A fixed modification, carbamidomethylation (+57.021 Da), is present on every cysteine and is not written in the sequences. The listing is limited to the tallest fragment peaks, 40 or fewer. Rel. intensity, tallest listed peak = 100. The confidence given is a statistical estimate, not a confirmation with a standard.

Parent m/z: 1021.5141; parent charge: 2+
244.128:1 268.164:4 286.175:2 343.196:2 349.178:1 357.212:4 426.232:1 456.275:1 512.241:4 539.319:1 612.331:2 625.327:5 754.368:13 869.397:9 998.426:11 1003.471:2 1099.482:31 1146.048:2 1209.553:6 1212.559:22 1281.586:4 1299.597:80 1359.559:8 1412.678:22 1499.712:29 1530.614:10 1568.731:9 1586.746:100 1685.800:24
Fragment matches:
349.178  y3
512.241  y4
625.327  y5
754.368  y6
869.397  y7
998.426  y8
1099.482  y9
1212.559  y10
1299.597  y11
1412.678  y12
1499.712  y13
1586.746  y14
1685.800  y15
286.175  b3
357.212  b4
456.275  b5
1281.586  y11-H2O
1568.731  y14-H2O
268.164  b3-H2O
612.331  b7-H2O
244.128  internal TAA
343.196  internal TAAV
ID: LTAAVSSLSLTEDEIYSSR, probability 99%
Modifications: none
Chemical formula: C87H144N22O34
Precursor mass error: -3.9 ppm
Intensity explained: 92%
Order not shown by the fragments: L1-A3, S17-R19

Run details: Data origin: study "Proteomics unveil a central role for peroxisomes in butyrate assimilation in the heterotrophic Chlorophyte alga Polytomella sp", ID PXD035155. The sample originates from Polytomella sp. SAG 198.80. Conditions of this sample: strain: SAG 198.80; material: cells; medium: HAP medium with acetate (1 gC/L); time: exponential growth phase. Protease used: trypsin. Mass spectrometer used: Q Exactive HF.